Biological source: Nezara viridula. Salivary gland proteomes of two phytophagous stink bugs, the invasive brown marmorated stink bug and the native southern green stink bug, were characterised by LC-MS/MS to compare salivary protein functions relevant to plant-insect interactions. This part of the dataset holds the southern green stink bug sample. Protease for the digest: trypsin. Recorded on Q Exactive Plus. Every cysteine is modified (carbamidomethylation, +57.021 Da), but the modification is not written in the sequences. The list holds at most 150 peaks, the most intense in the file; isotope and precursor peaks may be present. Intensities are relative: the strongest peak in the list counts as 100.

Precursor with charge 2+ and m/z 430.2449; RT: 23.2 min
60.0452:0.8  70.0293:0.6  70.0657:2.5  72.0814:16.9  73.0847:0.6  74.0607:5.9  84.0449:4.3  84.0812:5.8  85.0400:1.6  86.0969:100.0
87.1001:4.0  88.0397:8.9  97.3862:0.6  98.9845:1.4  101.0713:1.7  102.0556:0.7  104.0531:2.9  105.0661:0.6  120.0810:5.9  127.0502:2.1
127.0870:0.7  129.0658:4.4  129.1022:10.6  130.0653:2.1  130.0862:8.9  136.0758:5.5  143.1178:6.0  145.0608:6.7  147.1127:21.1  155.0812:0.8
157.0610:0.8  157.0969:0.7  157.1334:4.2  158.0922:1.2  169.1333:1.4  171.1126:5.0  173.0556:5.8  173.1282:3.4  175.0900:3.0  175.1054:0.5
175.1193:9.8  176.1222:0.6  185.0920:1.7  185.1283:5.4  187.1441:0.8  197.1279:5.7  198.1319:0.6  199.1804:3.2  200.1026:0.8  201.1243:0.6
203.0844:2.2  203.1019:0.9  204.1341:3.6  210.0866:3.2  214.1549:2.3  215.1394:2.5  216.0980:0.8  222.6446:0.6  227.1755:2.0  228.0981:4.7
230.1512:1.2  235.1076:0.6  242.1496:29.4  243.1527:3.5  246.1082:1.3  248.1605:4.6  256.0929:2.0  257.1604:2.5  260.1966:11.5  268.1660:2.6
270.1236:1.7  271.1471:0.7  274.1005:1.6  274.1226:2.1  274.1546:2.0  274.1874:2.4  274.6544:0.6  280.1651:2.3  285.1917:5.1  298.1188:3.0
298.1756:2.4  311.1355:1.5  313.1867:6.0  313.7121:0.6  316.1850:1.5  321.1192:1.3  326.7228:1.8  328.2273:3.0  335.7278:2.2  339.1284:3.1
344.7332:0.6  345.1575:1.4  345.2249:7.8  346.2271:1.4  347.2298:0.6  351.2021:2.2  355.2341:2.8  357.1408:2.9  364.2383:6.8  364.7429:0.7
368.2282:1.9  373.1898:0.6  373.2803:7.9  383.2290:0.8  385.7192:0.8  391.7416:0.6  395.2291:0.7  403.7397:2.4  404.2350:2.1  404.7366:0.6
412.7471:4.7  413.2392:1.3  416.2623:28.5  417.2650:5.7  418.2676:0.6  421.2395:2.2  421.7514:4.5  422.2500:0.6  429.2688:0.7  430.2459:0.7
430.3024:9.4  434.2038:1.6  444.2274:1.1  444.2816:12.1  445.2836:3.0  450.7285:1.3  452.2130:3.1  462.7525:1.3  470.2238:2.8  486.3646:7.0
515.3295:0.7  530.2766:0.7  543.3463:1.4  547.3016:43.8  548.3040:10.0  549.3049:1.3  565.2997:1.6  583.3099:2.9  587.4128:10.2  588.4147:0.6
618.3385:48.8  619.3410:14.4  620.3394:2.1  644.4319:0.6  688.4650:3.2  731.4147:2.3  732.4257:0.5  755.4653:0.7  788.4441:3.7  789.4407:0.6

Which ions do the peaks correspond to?
175.12 -> y1 | 274.19 -> y2 | 345.22 -> y3 | 416.26 -> y4 | 547.30 -> y5 | 274.15 -> y5^2+ | 618.34 -> y6 | 788.44 -> y8 | 129.07 -> b2 | 242.15 -> b3 | 313.19 -> b4 | 444.23 -> b5 | 158.09 -> y1-17 | 257.16 -> y2-17 | 530.28 -> y5-17 | 101.07 -> a2 | 214.15 -> a3 | 285.19 -> a4 | 421.24 -> prec-18^2+ | 430.25 -> prec^2+ | 143.12 -> GL-28 internal | 157.13 -> LA-28 internal | 171.11 -> GL internal | 175.09 -> AM-28 internal | 185.13 -> LA internal | 203.08 -> AM internal | 274.12 -> AMA internal | 345.16 -> AMAA internal | 373.19 -> GLAM internal | 72.08 -> imm V | 86.10 -> imm L/I | 104.05 -> imm M | 73.08 -> imm V isotope | 87.10 -> imm L/I isotope | 176.12 -> y1 isotope | 243.15 -> b3 isotope | 274.65 -> y5^2+ isotope | 346.23 -> y3 isotope | 347.23 -> y3 2nd isotope | 417.27 -> y4 isotope | 418.27 -> y4 2nd isotope | 548.30 -> y5 isotope | 549.30 -> y5 2nd isotope | 619.34 -> y6 isotope | 620.34 -> y6 2nd isotope | 789.44 -> y8 isotope

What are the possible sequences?
AGLAMAAVR (99%)
Probable second peptide in the scan: DGTTIIIK, charge 2, m/z 430.76; its peaks: 147.11 -> y1 | 173.06 -> b2 | 260.20 -> y2 | 373.28 -> y3 | 486.36 -> y4 | 587.41 -> y5 | 688.47 -> y6